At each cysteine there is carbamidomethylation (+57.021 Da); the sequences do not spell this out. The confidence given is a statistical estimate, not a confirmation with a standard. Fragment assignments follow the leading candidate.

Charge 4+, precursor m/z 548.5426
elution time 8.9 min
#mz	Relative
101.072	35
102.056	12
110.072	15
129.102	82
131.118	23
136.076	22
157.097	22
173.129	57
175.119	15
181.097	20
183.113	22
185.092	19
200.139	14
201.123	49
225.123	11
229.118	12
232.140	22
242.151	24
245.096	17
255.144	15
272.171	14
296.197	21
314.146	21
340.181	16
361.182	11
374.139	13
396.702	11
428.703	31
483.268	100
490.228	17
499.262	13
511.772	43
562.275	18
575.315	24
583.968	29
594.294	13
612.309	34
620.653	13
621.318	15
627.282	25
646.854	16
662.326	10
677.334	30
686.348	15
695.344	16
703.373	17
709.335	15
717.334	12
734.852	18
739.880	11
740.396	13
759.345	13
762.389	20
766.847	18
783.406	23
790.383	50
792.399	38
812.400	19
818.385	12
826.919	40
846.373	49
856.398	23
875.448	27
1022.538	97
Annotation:
175.119 y1 +R
232.140 y2 +G
361.182 y3 +E
181.097 y3++
490.228 y4 +E
627.282 y5 +H
314.146 y5++
812.400 y7 +GK
1022.538 y9 +PL
511.772 y9++
646.854 y12++ +AAK
783.406 y15++ +SGE
826.919 y16++ +S
875.448 y17++ +P
583.968 y17+++
201.123 b2 +LS
183.113 b2-H2O
296.197 b3-H2O
173.129 a2
101.072 imm(Q)
102.056 imm(E)
110.072 imm(H)
Rank 1: LSLQPSSGEAAKPLGKHEEGR [secure]
Mods: none
Elemental formula: C93H155N29O32
Monoisotopic mass: 2190.1393 Da
Precursor error: +0.9 ppm
Backbone bonds with an ion: 12 of 20
Protein: Pro-interleukin-16 (IL16, Q14005)
Residues: 862-882
Residues the ladder does not order: L1-S2, L3-Q4, S7-E9, A10-K12, P13-L14, G15-K16

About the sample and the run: Organism: Homo sapiens. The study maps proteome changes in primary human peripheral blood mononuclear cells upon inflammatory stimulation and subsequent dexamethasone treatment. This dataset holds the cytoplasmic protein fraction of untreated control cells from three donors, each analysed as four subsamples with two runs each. The sample: material: peripheral blood mononuclear cells; treatment: untreated control; extract: cytoplasmic proteins; method: LC-MS/MS, Q Exactive. Proteins were proteolysed with trypsin. Fragmentation | HCD.